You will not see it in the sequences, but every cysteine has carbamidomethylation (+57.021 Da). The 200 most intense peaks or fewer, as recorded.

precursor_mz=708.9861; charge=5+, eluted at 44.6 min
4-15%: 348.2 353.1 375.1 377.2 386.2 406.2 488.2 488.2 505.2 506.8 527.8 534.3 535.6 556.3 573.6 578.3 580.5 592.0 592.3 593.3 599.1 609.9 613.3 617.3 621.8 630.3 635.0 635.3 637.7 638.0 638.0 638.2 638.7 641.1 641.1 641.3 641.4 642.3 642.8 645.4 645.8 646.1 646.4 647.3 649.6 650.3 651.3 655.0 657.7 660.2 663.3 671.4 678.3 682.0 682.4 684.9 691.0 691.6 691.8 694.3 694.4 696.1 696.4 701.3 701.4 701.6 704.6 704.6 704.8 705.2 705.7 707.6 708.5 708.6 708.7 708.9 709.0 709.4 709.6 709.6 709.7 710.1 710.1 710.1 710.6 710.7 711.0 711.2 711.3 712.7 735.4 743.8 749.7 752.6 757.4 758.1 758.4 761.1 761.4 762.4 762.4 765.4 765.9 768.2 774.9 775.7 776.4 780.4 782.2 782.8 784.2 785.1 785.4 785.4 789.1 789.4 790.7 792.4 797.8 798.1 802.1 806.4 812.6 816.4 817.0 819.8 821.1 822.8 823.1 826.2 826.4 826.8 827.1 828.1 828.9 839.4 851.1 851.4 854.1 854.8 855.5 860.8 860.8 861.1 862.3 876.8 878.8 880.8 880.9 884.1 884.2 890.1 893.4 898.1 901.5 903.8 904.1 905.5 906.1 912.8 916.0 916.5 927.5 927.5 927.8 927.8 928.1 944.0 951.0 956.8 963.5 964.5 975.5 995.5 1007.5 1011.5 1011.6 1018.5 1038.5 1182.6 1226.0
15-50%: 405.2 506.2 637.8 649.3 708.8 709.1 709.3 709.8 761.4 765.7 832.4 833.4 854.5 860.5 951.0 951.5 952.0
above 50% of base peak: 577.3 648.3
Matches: {"TKPHINIGTIGHVDHGKTTLTAAITMALAATGNSK": "99%"}
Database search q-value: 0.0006
Marked peaks: 648.3: y7; 577.3: y6; 506.2: y5; 761.4: y8; 951.0: y29+++; 833.4: a8; 832.4: y9; 649.3: y7 iso1; 405.2: y4; 927.8: b27+++; 641.3: y20+++; 578.3: y6 iso1; 826.8: b24+++; 348.2: y3; 963.5: y10; 964.5: y10 iso1

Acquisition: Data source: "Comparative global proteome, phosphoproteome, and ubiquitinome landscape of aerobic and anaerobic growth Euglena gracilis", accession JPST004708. The sample was obtained from Euglena gracilis. Recorded for this sample: strain: NIES-48; material: cells; treatment: anaerobic (sealed, dark, no shaking, 2 days); medium: nitrogen-free modified Cramer-Myers medium pH 3.5; extract: K-epsilon-GG ubiquitin remnant peptide enrichment; method: timsTOF HT, 60 min gradient, DDA. Proteins were subjected to digestion with trypsin. MS2 resolution: low (0.5 m/z tolerance).